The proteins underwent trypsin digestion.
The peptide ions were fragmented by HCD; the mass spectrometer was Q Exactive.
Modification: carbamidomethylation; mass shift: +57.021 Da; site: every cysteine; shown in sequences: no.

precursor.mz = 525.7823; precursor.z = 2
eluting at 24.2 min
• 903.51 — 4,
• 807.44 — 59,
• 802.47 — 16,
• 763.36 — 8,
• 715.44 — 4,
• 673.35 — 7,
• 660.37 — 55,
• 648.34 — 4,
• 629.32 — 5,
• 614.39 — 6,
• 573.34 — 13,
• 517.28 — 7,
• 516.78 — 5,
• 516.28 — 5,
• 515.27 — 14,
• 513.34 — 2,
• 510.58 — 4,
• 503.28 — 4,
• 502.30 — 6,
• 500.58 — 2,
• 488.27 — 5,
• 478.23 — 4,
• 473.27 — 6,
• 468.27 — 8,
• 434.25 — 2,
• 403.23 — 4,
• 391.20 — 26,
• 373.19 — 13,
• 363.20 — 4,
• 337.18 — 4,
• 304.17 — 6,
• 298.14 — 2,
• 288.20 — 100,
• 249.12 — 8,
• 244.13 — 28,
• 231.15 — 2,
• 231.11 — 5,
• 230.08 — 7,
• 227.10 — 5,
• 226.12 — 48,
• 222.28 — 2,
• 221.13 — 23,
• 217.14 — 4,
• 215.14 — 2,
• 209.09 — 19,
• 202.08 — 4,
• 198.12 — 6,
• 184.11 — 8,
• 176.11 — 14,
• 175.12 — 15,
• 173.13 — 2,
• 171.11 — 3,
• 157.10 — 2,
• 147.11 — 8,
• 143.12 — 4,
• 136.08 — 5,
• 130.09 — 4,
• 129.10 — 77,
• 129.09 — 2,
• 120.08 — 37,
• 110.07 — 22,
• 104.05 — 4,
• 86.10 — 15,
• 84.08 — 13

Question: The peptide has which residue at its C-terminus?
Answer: It is arginine (R).

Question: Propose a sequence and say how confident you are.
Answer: DKFSAVDIR (0.99)

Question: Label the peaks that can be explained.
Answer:
m/z 288.20: y2
m/z 807.44: y7
m/z 660.37: y6
m/z 226.12: b2-H2O
m/z 120.08: F immonium
m/z 244.13: b2
m/z 391.20: b3
m/z 175.12: y1
m/z 86.10: L/I immonium
m/z 84.08: K-NH3 immonium
m/z 373.19: b3-H2O
m/z 573.34: y5
m/z 468.27: y8^2
m/z 763.36: b7
m/z 502.30: y4
m/z 227.10: b2-NH3
m/z 516.78: precursor-H2O^2
m/z 403.23: y3
m/z 648.34: b6
m/z 478.23: b4
m/z 363.20: a3
m/z 143.12: internal AV-CO
m/z 171.11: internal AV

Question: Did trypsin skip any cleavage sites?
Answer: Missed after K2; count 1.

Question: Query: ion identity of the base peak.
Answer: That peak, m/z 288.20, is y2: the last 2 residues (IR), charge 1+.

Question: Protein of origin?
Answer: Small ribosomal subunit protein uS9 (PSYICH_LOCUS1641, A0A9P0G587), residues 67 to 75.

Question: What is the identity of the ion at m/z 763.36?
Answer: m/z 763.36 is assigned as b7, that is, the first 7 residues (DKFSAVD), charge 1+.